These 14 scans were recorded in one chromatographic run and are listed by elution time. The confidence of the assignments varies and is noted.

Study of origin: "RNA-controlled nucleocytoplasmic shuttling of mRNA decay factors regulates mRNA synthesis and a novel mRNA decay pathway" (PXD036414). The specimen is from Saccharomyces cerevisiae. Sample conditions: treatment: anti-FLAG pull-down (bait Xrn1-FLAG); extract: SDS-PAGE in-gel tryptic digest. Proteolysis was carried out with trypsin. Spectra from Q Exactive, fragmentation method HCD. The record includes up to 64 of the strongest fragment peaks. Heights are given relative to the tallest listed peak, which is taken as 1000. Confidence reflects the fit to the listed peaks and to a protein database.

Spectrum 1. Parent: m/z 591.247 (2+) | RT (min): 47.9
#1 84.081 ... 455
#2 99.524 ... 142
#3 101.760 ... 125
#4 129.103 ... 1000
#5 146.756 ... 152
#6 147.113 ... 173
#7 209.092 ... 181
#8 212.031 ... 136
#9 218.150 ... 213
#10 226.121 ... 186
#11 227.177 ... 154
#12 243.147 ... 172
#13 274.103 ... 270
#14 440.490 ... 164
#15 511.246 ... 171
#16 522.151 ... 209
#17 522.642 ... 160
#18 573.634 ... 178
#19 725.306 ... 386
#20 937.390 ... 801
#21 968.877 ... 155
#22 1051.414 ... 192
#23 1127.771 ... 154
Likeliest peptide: unknown
Observed mass: 1180.479 Da

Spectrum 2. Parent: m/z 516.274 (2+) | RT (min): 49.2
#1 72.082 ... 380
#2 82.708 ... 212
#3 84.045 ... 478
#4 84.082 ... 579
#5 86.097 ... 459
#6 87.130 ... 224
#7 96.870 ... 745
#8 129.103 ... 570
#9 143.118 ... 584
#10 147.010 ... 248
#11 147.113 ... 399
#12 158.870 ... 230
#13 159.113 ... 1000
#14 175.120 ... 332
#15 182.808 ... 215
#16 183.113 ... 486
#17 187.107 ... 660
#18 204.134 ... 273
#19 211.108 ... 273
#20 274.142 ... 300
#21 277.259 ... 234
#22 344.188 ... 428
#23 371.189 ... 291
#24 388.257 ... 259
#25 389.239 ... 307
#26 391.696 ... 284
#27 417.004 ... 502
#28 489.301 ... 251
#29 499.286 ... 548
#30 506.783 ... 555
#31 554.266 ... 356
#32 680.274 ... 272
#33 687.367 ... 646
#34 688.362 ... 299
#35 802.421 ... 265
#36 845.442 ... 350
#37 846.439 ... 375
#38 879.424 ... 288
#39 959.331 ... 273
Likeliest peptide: SVSAPAPSTSK, probability 60%
Observed mass: 1030.533 Da
Peak identities:
72.082 immonium V
84.082 immonium K-NH3
129.103 y1-H2O
147.113 y1
159.113 a2
187.107 b2
274.142 b3
344.188 y7 2+
371.189 y8-NH3 2+
687.367 y7
845.442 y9
846.439 y9 iso1

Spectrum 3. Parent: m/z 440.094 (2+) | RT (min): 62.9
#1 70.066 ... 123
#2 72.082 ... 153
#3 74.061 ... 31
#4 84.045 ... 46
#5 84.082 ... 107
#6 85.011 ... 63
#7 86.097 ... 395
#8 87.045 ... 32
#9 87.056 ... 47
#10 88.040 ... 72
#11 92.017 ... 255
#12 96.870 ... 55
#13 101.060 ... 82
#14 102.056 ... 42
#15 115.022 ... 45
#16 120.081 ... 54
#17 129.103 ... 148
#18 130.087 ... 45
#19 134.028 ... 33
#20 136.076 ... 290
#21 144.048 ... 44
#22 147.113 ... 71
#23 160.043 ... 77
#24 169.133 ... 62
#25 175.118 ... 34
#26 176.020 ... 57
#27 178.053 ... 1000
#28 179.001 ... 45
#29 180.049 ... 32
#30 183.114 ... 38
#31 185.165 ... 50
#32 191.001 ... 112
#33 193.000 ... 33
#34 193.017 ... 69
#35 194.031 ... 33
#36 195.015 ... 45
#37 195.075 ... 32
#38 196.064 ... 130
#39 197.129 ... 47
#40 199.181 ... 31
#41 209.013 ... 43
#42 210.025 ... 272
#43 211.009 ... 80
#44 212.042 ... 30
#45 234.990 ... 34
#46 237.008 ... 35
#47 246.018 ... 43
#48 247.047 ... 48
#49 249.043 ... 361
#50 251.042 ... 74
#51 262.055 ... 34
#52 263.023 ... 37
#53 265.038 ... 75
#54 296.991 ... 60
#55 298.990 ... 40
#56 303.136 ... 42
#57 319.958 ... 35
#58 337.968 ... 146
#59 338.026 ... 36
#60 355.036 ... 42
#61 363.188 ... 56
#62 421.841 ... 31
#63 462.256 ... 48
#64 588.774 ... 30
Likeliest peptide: unidentified
Observed mass: 878.173 Da

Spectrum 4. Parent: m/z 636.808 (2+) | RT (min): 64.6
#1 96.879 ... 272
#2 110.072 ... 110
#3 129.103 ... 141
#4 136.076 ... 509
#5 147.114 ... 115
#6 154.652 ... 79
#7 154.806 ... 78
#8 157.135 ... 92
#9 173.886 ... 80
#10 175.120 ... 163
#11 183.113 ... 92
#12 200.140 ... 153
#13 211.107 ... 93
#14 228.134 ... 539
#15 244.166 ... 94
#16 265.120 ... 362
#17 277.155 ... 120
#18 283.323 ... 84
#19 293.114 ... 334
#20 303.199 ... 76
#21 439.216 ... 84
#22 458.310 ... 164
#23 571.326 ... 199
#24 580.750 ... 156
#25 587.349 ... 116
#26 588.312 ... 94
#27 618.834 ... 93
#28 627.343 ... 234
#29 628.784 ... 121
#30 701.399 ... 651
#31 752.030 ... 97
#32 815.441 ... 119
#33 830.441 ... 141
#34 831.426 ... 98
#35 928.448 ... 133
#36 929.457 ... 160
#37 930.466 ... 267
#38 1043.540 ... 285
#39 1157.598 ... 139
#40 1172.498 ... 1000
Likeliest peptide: no confident match
Observed mass: 1271.601 Da

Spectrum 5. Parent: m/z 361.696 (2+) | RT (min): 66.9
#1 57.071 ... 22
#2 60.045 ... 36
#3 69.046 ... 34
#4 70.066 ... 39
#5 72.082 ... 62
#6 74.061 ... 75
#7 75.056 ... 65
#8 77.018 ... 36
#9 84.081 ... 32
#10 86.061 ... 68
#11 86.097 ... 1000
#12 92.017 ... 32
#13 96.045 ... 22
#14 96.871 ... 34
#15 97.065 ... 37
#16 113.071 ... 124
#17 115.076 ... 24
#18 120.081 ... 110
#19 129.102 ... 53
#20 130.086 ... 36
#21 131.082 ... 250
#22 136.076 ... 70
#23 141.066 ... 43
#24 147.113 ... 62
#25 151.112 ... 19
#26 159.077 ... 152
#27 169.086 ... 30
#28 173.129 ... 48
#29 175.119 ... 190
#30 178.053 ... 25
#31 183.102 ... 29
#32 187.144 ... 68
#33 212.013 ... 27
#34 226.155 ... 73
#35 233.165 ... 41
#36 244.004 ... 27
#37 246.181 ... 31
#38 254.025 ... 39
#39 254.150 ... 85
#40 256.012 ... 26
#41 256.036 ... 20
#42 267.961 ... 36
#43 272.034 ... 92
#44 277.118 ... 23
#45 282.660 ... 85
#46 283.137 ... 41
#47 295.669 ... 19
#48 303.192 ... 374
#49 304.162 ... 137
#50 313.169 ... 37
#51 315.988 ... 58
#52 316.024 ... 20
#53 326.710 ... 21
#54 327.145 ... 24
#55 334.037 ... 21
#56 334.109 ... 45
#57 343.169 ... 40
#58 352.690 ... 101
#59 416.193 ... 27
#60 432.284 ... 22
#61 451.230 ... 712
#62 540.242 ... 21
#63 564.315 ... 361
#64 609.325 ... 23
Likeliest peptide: no confident match
Observed mass: 721.377 Da

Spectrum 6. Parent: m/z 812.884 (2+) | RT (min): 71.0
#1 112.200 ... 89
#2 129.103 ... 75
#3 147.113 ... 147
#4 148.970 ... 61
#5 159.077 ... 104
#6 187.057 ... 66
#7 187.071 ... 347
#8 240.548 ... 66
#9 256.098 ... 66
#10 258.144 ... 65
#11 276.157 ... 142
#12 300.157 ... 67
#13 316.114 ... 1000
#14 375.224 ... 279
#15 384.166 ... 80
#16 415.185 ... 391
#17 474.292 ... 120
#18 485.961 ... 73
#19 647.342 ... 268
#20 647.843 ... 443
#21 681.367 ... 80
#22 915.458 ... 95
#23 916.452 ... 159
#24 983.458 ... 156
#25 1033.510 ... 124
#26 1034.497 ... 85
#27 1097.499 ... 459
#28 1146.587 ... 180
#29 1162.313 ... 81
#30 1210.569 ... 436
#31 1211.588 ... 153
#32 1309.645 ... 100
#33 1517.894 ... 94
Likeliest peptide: DAEVLNC(+57.02)M(+15.99)TTVVEK, probability 99%
PTMs: carbamidomethylation on C7 and oxidation on M8
Formula: C66H113N17O26S2
Calculated mass: 1623.7484 Da
Observed mass: 1623.753 Da
Peak identities:
129.103 y1-H2O
147.113 y1
159.077 a2
187.071 b2
258.144 y2-H2O
276.157 y2
300.157 int AEV
316.114 b3
375.224 y3
415.185 b4
474.292 y4
983.458 y8
1097.499 y9
1146.587 y10-CH4SO
1210.569 y10
1309.645 y11

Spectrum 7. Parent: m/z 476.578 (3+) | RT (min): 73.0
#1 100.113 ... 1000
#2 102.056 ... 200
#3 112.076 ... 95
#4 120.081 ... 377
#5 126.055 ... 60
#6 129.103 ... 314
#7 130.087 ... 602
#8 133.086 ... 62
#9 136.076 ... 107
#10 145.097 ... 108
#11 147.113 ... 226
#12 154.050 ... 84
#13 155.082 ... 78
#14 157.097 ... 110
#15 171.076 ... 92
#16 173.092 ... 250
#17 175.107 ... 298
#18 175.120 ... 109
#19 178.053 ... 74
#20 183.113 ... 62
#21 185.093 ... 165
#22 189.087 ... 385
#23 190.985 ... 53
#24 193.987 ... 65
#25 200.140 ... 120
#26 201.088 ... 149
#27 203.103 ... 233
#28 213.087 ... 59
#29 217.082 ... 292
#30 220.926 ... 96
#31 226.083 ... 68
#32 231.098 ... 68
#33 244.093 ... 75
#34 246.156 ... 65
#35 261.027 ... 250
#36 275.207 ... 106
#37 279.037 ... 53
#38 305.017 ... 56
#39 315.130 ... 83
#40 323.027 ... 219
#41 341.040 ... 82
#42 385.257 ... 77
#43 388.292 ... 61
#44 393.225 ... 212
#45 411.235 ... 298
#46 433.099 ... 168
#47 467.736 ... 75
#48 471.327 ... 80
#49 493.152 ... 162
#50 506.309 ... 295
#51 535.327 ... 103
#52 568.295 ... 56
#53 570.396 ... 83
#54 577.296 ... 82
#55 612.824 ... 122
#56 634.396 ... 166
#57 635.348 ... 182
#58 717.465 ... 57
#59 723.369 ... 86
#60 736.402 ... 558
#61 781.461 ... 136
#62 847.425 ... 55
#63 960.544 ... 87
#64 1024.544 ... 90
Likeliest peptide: none found
Observed mass: 1426.712 Da
Several fragments fit a peptide of similar m/z: TTAENEFVM(+15.99)LKK, charge 3, m/z 476.25; its peaks: y1 147.113, b2 203.103, y2 275.207, y3 388.292, y4 535.327, y5 634.396, y6 781.461, y8 1024.544

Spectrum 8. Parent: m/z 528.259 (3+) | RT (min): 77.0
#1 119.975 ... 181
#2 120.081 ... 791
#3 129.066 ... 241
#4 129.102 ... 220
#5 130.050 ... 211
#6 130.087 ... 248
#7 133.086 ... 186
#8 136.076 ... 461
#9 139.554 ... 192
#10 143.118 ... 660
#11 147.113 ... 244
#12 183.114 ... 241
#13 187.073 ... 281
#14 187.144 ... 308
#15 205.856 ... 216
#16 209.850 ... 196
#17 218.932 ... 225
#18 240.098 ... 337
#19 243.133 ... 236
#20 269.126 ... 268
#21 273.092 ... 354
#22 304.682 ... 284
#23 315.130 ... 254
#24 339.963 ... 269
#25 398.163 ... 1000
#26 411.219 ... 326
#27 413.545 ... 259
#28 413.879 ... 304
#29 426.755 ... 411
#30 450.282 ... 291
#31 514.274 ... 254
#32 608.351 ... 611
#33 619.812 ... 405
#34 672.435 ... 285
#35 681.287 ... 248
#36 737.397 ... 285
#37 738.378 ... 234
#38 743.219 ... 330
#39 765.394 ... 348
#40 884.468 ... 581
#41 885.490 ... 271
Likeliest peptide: QESPDAAFETGFRK, probability 90%
PTMs: none
Formula: C69H103N19O24
Calculated mass: 1581.7423 Da
Observed mass: 1581.755 Da
Peak identities:
120.081 immonium F
129.102 y1-H2O
130.087 y1-NH3
147.113 y1
240.098 b2-H2O
304.682 y5 2+
413.545 y11 3+
413.879 y11 3+ iso1
450.282 y3
608.351 y5
619.812 y11 2+
681.287 b7-H2O
737.397 y6
884.468 y7

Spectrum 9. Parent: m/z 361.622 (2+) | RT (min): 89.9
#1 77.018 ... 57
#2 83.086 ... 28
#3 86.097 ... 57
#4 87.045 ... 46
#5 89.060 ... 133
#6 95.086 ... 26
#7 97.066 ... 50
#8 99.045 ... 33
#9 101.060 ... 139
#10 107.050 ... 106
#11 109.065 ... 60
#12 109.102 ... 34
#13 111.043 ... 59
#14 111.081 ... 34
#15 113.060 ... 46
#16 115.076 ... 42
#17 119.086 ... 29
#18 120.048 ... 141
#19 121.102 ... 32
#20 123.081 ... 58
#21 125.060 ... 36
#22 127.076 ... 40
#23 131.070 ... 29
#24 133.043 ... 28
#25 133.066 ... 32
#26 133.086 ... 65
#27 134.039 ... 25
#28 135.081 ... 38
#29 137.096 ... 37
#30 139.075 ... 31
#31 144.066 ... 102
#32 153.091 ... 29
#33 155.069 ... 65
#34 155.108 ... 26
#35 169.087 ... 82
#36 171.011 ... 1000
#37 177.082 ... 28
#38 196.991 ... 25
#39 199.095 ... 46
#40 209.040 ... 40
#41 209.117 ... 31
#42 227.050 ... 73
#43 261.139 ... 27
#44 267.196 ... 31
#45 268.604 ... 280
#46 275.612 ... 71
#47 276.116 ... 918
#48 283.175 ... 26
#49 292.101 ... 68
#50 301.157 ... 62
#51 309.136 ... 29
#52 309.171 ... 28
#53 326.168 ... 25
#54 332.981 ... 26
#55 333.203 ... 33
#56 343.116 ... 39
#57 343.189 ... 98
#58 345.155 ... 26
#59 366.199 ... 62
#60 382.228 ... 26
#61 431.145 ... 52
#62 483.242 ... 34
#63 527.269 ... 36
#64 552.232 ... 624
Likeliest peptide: no confident match
Observed mass: 721.229 Da

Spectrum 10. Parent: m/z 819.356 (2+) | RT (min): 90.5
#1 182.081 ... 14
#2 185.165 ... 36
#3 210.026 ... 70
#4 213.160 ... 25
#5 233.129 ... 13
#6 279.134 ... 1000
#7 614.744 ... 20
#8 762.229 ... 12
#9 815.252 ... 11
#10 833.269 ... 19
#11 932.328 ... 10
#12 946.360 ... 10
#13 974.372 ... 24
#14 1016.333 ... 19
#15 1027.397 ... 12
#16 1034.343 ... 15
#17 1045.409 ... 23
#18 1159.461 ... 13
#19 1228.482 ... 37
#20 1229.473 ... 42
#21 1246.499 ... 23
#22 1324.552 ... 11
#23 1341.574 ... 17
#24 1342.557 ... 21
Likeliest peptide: no reliable match
Observed mass: 1636.697 Da

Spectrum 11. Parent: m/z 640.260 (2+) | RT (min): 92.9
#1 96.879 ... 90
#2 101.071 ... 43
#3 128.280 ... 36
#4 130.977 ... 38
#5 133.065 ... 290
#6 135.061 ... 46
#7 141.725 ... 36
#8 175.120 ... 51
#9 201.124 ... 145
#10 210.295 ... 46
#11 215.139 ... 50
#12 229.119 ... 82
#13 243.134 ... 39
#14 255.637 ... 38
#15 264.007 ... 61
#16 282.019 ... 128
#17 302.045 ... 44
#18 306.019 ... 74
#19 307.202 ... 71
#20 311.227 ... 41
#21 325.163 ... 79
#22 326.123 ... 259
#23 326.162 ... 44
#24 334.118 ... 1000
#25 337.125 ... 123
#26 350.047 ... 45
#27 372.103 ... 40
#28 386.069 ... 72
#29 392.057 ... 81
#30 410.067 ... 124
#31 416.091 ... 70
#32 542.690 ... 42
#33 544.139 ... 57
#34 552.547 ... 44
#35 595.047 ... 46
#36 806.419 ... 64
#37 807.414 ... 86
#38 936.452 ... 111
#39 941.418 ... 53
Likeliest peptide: no peptide assigned
Observed mass: 1278.505 Da

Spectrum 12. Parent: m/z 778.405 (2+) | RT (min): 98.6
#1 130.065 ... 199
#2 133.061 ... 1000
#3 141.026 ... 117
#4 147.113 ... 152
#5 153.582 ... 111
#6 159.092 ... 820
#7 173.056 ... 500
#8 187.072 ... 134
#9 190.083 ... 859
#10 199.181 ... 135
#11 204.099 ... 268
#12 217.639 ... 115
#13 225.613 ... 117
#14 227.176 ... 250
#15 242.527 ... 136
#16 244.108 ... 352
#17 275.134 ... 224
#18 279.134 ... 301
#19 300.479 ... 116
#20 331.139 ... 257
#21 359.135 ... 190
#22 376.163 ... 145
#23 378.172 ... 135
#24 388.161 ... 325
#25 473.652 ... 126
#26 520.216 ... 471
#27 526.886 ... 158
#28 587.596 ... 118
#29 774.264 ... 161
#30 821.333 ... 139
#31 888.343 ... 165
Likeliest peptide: no peptide assigned
Observed mass: 1554.795 Da

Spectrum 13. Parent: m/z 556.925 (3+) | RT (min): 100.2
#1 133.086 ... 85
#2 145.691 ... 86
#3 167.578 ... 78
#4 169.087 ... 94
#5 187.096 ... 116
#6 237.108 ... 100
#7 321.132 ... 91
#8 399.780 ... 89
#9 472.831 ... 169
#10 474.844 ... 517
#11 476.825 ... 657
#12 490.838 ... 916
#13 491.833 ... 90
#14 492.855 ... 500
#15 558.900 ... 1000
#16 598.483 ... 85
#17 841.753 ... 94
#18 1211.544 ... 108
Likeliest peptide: none found
Observed mass: 1667.753 Da

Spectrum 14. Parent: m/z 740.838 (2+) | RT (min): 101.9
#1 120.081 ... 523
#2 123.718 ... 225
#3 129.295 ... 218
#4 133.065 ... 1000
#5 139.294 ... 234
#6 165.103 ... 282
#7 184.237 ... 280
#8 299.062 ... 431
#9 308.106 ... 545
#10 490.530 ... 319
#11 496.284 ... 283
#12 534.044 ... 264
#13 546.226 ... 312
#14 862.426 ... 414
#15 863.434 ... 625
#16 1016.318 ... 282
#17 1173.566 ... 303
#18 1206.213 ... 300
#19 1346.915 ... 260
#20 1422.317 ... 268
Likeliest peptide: none found
Observed mass: 1479.661 Da